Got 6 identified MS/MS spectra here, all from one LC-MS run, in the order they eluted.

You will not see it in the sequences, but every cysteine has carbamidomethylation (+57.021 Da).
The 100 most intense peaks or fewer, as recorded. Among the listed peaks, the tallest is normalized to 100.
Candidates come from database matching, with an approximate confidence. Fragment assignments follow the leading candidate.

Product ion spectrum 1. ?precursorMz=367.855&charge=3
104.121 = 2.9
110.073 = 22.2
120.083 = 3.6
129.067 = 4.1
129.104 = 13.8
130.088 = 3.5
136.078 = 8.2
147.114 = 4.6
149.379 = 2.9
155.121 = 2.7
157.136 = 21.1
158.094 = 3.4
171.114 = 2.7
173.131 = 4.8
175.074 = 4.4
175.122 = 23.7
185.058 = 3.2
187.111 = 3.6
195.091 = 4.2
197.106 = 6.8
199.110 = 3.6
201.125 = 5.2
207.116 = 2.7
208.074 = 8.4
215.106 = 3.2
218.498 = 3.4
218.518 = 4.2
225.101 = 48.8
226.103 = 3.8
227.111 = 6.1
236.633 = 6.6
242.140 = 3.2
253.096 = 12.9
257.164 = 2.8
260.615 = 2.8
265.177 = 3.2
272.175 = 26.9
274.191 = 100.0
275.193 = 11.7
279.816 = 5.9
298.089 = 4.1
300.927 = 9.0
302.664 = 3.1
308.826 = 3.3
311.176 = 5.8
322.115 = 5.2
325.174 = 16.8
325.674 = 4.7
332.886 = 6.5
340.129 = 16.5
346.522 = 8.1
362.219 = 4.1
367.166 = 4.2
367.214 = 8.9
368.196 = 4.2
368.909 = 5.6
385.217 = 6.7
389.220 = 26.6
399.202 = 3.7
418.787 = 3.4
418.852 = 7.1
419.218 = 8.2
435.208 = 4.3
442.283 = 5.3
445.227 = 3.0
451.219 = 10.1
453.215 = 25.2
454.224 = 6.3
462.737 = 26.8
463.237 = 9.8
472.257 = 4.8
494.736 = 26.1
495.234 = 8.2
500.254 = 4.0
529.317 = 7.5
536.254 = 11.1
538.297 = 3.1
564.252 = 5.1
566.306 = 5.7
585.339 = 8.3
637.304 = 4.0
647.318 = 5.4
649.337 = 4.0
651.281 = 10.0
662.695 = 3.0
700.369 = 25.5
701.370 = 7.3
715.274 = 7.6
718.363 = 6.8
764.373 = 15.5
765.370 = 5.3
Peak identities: 175.12 is y1 +R | 274.19 is y2 +V | 389.22 is y3 +D | 536.25 is y4 +M(+15.99) | 649.34 is y5 +L | 325.17 is y5^2 | 764.37 is y6 +D | 451.22 is y7^2 +H | 494.74 is y8^2 +S | 201.13 is b2 +LS | 453.22 is b4 +HD | 227.11 is b4^2 | 566.31 is b5 +L | 158.09 is y1-17 | 257.16 is y2-17 | 472.26 is y4-64 | 585.34 is y5-64 | 700.37 is y6-64 | 419.22 is y7-64^2 | 462.74 is y8-64^2 | 435.21 is b4-18 | 173.13 is a2 | 346.52 is prec-64^3 | 340.13 is internal-SHD | 110.07 is imm(H) | 275.19 is y2 iso1 | 325.67 is y5^2 iso1 | 463.24 is y8-64^2 iso1 | 495.23 is y8^2 iso1 | 701.37 is y6-64 iso1 | 765.37 is y6 iso1
Peptide candidates:
* LSHDLM(+15.99)DVR, high, 99%
Theoretical neutral mass: 1100.5284 Da
Bond coverage: 8 of 8

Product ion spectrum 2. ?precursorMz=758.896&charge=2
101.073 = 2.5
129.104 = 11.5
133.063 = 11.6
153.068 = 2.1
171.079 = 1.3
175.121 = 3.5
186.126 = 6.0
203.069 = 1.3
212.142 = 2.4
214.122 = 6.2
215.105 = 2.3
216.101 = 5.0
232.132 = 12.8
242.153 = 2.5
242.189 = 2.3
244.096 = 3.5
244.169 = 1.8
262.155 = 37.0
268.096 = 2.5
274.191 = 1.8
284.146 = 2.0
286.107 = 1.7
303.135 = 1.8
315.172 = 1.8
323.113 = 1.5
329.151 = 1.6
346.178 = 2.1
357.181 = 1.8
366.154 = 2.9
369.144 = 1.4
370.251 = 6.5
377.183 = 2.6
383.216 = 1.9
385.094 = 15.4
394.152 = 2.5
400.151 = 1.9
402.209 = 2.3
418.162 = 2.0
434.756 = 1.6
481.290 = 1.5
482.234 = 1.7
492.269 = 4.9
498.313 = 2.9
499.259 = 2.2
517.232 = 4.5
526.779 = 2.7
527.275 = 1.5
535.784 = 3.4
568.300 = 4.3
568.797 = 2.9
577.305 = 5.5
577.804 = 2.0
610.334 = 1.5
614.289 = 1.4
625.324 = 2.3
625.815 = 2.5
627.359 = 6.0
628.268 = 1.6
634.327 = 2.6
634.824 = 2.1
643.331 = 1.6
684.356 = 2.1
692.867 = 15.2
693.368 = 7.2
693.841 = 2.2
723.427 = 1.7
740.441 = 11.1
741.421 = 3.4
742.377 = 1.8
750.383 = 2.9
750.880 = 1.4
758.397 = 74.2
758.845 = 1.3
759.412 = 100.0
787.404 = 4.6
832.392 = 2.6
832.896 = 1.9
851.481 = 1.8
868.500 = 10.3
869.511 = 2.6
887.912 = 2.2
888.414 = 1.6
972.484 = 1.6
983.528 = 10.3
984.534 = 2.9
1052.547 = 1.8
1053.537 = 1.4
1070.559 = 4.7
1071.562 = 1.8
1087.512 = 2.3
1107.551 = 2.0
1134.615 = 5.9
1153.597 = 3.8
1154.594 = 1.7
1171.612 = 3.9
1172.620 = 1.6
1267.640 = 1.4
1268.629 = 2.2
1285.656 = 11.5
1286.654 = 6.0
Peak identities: 133.06 is y1 +N | 232.13 is y2 +V | 346.18 is y3 +N | 242.19 is b2 +KI | 370.25 is b3 +Q | 498.31 is b4 +Q | 627.36 is b5 +E | 740.44 is b6 +L | 868.50 is b7 +Q | 434.76 is b7^2 | 983.53 is b8 +D | 492.27 is b8^2 | 1070.56 is b9 +S | 535.78 is b9^2 | 1171.61 is b10 +T | 1285.66 is b11 +N | 643.33 is b11^2 | 692.87 is b12^2 +V | 214.12 is y2-18 | 215.11 is y2-17 | 329.15 is y3-17 | 517.23 is y5-17 | 610.33 is b5-17 | 851.48 is b7-17 | 1052.55 is b9-18 | 1053.54 is b9-17 | 526.78 is b9-18^2 | 1153.60 is b10-18 | 577.31 is b10-18^2 | 1267.64 is b11-18 | 1268.63 is b11-17 | 634.33 is b11-18^2 | 684.36 is b12-17^2 | 750.38 is prec-17^2 | 203.07 is internal-DS | 216.10 is internal-TN | 242.15 is internal-IQ | 244.10 is internal-QD | 303.14 is internal-STN | 315.17 is internal-TNV | 357.18 is internal-LQD | 418.16 is internal-DSTN | 499.26 is internal-IQQE | 101.07 is imm(Q) | 577.80 is b10-18^2 iso1 | 634.82 is b11-18^2 iso1 | 693.37 is b12^2 iso1 | 750.88 is prec-17^2 iso1 | 984.53 is b8 iso1 | 1071.56 is b9 iso1 | 1154.59 is b10-18 iso1 | 1172.62 is b10 iso1 | 1286.65 is b11 iso1
Peptide candidates:
* KIQQELQDSTNVN, high, 99%
Theoretical neutral mass: 1515.7529 Da
Bond coverage: 11 of 12
Protein: MmcQ/YjbR family DNA-binding protein (CKN69_04065, A0A7Z8D024)
Location: 116-128

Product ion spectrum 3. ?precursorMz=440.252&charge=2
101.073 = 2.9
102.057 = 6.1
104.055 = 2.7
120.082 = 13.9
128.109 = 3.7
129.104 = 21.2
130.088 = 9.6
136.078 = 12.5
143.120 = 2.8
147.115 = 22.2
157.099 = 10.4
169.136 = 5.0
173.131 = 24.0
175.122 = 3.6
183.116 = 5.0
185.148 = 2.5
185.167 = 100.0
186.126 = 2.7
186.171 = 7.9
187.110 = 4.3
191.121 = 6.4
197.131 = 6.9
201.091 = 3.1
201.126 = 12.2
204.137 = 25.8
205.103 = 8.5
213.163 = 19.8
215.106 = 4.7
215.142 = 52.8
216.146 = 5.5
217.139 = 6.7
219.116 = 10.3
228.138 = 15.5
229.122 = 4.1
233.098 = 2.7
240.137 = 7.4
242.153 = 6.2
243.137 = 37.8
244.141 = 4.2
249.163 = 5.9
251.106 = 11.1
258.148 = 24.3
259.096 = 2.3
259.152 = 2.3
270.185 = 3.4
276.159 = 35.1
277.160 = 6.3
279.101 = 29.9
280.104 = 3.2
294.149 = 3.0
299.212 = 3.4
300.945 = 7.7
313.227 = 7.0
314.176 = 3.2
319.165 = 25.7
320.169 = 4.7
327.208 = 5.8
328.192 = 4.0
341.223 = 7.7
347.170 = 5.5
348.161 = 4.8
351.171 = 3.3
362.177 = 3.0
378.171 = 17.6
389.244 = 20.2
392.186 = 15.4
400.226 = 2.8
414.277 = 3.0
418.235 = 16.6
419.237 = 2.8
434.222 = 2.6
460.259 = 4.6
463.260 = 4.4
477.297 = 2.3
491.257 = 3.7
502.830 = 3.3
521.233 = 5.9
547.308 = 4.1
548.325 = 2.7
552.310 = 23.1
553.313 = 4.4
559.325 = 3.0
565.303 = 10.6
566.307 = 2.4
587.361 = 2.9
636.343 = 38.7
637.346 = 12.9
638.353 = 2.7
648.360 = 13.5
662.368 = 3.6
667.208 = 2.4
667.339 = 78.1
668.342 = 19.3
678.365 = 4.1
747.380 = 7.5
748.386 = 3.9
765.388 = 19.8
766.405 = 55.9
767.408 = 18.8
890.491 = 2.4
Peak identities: 147.12 is y1 +K | 276.16 is y2 +E | 389.24 is y3 +I | 552.31 is y4 +Y | 667.34 is y5 +D | 766.41 is y6 +V | 213.16 is b2 +IV | 328.19 is b3 +D | 491.26 is b4 +Y | 129.10 is y1-18 | 130.09 is y1-17 | 258.15 is y2-18 | 185.17 is a2 | 463.26 is a4 | 378.17 is internal-VDY | 392.19 is internal-DYI | 521.23 is internal-DYIE | 102.06 is imm(E) | 136.08 is imm(Y) | 186.17 is a2 iso1 | 259.15 is y2-18 iso1 | 277.16 is y2 iso1 | 553.31 is y4 iso1 | 668.34 is y5 iso1 | 767.41 is y6 iso1
Peptide candidates:
* IVDYIEK, high, 99%
Theoretical neutral mass: 878.4749 Da
Bond coverage: 6 of 6

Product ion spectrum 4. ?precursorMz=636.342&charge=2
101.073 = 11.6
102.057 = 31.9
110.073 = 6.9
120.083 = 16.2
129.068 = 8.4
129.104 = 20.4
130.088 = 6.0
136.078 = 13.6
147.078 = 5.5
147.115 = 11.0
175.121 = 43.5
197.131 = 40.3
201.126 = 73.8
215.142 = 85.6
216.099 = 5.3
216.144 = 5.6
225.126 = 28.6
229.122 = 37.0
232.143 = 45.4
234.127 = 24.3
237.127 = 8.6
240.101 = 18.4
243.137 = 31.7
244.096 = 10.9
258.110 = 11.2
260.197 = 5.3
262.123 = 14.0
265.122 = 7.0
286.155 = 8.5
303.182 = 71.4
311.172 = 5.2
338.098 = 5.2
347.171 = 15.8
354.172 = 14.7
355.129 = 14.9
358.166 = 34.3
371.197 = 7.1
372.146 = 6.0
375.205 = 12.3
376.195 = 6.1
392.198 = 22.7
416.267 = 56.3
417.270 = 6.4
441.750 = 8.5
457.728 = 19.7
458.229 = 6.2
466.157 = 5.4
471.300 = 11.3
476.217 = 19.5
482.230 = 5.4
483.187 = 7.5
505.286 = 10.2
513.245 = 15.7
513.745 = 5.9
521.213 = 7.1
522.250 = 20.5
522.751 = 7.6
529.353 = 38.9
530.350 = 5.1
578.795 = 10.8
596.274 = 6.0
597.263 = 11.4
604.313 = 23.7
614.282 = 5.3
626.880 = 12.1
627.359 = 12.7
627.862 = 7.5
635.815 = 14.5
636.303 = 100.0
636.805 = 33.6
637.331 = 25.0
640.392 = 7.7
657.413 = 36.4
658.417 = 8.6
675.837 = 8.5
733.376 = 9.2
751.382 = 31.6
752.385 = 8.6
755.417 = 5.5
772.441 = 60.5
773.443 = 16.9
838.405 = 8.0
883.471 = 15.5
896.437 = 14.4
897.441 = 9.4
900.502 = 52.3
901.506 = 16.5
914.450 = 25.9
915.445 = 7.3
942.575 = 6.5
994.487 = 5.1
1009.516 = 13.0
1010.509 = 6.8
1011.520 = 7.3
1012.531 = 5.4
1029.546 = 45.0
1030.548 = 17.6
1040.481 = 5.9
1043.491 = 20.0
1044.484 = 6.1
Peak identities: 175.12 is y1 +R | 303.18 is y2 +Q | 416.27 is y3 +I | 529.35 is y4 +L | 657.41 is y5 +Q | 772.44 is y6 +D | 900.50 is y7 +Q | 1029.55 is y8 +E | 243.14 is b2 +EL | 286.16 is y2-17 | 640.39 is y5-17 | 755.42 is y6-17 | 883.47 is y7-17 | 441.75 is y7-18^2 | 225.13 is b2-18 | 354.17 is b3-18 | 482.23 is b4-18 | 597.26 is b5-18 | 838.41 is b7-18 | 102.06 is a1 | 215.14 is a2 | 216.10 is internal-QD-28 | 240.10 is internal-EQ-18 | 244.10 is internal-QD | 258.11 is internal-EQ | 371.20 is internal-LEQ | 101.07 is imm(Q) | 216.14 is a2 iso1 | 417.27 is y3 iso1 | 658.42 is y5 iso1 | 773.44 is y6 iso1 | 901.51 is y7 iso1 | 1030.55 is y8 iso1
Peptide candidates:
* ELEQDQLIQR, high, 99%
Theoretical neutral mass: 1270.6517 Da
Bond coverage: 8 of 9

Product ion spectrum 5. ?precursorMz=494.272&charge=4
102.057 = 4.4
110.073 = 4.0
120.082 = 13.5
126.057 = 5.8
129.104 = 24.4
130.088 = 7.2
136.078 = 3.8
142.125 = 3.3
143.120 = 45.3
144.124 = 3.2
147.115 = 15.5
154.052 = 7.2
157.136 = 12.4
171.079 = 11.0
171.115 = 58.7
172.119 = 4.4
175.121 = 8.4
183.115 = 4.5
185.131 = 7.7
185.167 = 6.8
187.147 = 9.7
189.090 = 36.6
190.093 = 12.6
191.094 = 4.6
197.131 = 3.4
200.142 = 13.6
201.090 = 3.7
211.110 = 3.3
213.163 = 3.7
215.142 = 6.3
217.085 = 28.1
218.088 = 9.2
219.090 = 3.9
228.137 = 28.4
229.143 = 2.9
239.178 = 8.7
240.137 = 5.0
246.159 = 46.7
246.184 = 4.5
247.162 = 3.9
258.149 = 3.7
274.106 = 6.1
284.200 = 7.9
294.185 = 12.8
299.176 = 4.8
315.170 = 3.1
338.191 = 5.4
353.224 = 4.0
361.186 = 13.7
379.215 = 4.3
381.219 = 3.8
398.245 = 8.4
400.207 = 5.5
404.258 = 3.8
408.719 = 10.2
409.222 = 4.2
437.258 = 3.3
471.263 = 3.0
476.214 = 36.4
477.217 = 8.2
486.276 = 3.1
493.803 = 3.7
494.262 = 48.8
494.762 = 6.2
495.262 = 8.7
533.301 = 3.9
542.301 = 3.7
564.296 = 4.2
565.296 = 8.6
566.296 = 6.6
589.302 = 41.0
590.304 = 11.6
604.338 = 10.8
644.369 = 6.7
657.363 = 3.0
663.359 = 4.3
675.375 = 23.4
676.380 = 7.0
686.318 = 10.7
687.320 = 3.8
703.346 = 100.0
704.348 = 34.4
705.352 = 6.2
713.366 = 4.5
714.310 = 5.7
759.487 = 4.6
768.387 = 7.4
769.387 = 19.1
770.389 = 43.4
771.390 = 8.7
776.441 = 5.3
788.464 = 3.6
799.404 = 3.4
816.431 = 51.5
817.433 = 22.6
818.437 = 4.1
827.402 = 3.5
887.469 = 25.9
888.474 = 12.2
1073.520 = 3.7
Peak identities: 147.12 is y1 +K | 404.26 is y3 +KE | 533.30 is y4 +E | 604.34 is y5 +A | 675.38 is y6 +A | 338.19 is y6^2 | 788.46 is y7 +I | 215.14 is b2 +LT | 129.10 is y1-18 | 130.09 is y1-17 | 258.15 is y2-18 | 657.36 is y6-18 | 197.13 is b2-18 | 187.15 is a2 | 102.06 is imm(E) | 676.38 is y6 iso1
Peptide candidates:
* LTDESVKNIDAIAAEKEK, fairly high, 90%
Theoretical neutral mass: 1973.0317 Da
Bond coverage: 7 of 17
Protein: Ribosome-recycling factor (frr, A0A2R8A0F8)
Location: 163-180
Likely co-fragmented peptide: VAINIDDAR (2+, m/z 493.77): 171.12 is b2 | 175.12 is y1 | 246.16 is y2 | 284.20 is b3 | 361.19 is y3 | 398.25 is b4 | 476.21 is y4 | 589.30 is y5 | 703.35 is y6 | 816.43 is y7 | 887.47 is y8

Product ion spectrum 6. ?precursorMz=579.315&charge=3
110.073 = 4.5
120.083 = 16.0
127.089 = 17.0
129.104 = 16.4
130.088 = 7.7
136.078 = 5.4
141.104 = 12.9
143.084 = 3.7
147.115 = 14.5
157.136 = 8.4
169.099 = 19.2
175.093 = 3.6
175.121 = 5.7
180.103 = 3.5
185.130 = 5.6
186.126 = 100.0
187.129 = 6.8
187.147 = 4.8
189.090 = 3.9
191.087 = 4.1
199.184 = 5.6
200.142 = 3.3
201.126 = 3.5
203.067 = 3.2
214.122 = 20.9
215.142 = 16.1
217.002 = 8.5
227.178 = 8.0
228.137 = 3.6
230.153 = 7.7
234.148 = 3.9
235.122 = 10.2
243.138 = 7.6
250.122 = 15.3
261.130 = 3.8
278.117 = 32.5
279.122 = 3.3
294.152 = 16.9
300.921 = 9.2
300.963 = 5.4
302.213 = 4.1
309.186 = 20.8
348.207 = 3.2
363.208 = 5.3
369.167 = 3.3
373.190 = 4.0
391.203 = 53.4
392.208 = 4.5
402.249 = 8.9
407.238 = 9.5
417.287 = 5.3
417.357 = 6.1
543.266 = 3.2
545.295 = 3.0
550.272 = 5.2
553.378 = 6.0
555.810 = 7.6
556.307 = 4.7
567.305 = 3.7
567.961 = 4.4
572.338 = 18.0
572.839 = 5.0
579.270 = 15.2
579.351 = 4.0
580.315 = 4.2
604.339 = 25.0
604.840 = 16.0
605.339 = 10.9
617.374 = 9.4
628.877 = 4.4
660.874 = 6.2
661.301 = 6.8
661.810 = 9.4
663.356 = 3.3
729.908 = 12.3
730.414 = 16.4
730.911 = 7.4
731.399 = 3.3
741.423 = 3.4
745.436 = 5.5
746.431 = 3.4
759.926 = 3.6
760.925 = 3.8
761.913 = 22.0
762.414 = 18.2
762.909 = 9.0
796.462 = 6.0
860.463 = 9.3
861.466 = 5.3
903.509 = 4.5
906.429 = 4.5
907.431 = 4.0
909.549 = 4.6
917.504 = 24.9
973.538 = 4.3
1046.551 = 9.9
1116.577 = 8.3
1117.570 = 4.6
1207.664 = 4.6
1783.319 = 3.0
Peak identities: 147.12 is y1 +K | 294.15 is y2 +M(+15.99) | 407.24 is y3 +I | 617.37 is y5 +PI | 309.19 is y5^2 | 860.46 is y7 +NE | 973.54 is y8 +I | 555.81 is y9^2 +H | 1207.66 is y10 +P | 604.34 is y10^2 | 660.87 is y11^2 +L | 761.91 is y13^2 +SD | 214.12 is b2 +NV | 129.10 is y1-18 | 130.09 is y1-17 | 230.15 is y2-64 | 553.38 is y5-64 | 796.46 is y7-64 | 909.55 is y8-64 | 572.34 is y10-64^2 | 628.88 is y11-64^2 | 729.91 is y13-64^2 | 373.19 is b7-18^2 | 186.13 is a2 | 348.21 is internal-LPH | 110.07 is imm(H) | 187.13 is a2 iso1 | 556.31 is y9^2 iso1 | 572.84 is y10-64^2 iso1 | 604.84 is y10^2 iso1 | 605.34 is y10^2 iso2 | 730.41 is y13-64^2 iso1 | 730.91 is y13-64^2 iso2 | 762.41 is y13^2 iso1 | 762.91 is y13^2 iso2 | 861.47 is y7 iso1
Peptide candidates:
* NVSDLPHINEPIIM(+15.99)K, high, 99%
Theoretical neutral mass: 1734.8975 Da
Bond coverage: 10 of 14
Protein: Acetate--CoA ligase (CKN69_03055, A0A7Z8D253)
Location: 469-483

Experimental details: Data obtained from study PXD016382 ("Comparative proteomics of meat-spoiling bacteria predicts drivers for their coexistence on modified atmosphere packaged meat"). Recorded for this sample: material: bacterial cells; medium: meat simulation medium; time: exponential growth phase. The enzyme used for digestion was trypsin. The measurements used Q Exactive HF-X as the mass spectrometer and HCD for fragmentation.